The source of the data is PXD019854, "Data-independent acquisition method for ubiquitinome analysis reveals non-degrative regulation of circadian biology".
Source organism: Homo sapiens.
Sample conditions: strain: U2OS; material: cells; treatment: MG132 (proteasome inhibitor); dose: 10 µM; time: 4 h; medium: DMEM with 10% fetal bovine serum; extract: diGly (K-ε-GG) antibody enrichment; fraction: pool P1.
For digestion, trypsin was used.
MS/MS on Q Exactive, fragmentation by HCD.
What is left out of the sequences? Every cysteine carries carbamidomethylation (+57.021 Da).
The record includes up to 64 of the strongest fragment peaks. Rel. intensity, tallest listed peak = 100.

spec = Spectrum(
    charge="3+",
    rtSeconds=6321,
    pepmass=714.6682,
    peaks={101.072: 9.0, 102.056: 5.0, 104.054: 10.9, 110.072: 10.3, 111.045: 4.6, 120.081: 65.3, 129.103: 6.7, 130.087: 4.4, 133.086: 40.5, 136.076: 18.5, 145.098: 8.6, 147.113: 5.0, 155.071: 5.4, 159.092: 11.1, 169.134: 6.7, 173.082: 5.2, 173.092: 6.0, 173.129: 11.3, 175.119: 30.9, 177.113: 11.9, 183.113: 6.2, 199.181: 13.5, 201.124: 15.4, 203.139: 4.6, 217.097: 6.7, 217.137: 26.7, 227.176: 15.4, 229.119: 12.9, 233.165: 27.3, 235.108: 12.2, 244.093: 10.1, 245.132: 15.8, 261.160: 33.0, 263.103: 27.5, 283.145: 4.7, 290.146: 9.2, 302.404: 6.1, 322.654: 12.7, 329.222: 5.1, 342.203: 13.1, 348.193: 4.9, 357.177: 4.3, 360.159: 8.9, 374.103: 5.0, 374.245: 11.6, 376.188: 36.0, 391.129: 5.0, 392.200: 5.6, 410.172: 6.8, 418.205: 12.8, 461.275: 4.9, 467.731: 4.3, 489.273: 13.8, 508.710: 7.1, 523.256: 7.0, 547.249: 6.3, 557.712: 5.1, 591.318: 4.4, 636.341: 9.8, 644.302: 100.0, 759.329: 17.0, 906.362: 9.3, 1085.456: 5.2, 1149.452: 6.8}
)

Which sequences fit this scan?
FDLLFIMLDQM[Oxidation]DPEQDR
Estimated confidence: high

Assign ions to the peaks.
y5: 644.30
imm(F): 120.08
b3: 376.19
int(LF): 261.16
y1: 175.12
b2: 263.10
int(LF-CO): 233.17
int(IM-CO): 217.14
y6: 759.33
int(IM): 245.13
int(DL-CO): 201.12
int(LL): 227.18
b4: 489.27
int(LL-CO): 199.18
int(DLL): 342.20
int(DL): 229.12
y3: 418.21
y5²⁺: 322.65
a2: 235.11
int(LLF): 374.25
imm(M): 104.05
int(DQ): 244.09
b5: 636.34
y7: 906.36
y2: 290.15
imm(Q): 101.07
int(MLD): 360.16
y8-H2O²⁺: 508.71
y9: 1149.45
y4: 547.25
int(FIM): 392.20
y9-CH4SO: 1085.46
int(DQM[Oxidation]): 391.13
imm(E): 102.06
a3: 348.19
a4: 461.28
int(LDQ): 357.18

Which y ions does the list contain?
y1, y2, y3, y4, y5, y6, y7 and y9.

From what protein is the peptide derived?
DNA replication licensing factor MCM3 (MCM3, P25205), residues 479 to 495.

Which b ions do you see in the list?
b2, b3, b4 and b5.

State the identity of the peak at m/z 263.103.
The peak at m/z 263.103 comes from b2, that is, the first 2 residues (FD), charge 1+.